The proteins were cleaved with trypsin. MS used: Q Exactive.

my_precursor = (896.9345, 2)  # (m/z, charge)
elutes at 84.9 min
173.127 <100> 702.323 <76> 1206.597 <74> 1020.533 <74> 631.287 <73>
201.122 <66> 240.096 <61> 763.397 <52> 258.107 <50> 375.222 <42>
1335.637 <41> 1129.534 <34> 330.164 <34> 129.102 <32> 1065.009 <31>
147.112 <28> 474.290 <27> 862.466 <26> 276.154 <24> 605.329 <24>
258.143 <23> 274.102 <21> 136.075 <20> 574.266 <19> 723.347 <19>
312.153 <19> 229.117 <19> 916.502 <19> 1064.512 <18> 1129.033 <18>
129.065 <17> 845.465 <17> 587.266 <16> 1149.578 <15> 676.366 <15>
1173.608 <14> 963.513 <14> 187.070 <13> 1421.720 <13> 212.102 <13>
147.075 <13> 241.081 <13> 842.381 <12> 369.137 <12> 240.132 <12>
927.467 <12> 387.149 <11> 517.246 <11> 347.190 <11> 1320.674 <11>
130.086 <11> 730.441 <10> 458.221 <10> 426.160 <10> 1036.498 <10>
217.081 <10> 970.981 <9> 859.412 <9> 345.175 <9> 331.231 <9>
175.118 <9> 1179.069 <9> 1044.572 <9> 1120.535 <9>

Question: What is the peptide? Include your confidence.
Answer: SIEQEGEGTVSAMVVEK (prob. 0.99)

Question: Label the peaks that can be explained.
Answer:
173.13: a2
1206.60: y12
1020.53: y10
201.12: b2
240.10: EQ-H2O internal
763.40: y7
258.11: EQ internal
375.22: y3
1335.64: y13
330.16: b3
129.10: y1-H2O
147.11: y1
474.29: y4
862.47: y8
276.15: y2
605.33: y5
258.14: y2-H2O
723.35: y14-H2O++
312.15: b3-H2O
229.12: VE internal
587.27: b5
1149.58: y11
676.37: y6
963.51: y9
187.07: EG internal
369.14: EQE-H2O internal
387.15: EQE internal
130.09: y1-NH3
458.22: b4
345.18: GTVS internal

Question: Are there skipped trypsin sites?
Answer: No missed sites.

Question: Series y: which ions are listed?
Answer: y1, y2, y3, y4, y5, y6, y7, y8, y9, y10, y11, y12 and y13.

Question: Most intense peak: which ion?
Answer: The identity of the m/z 173.127 peak is a2: the first 2 residues (SI), charge 1+, minus CO.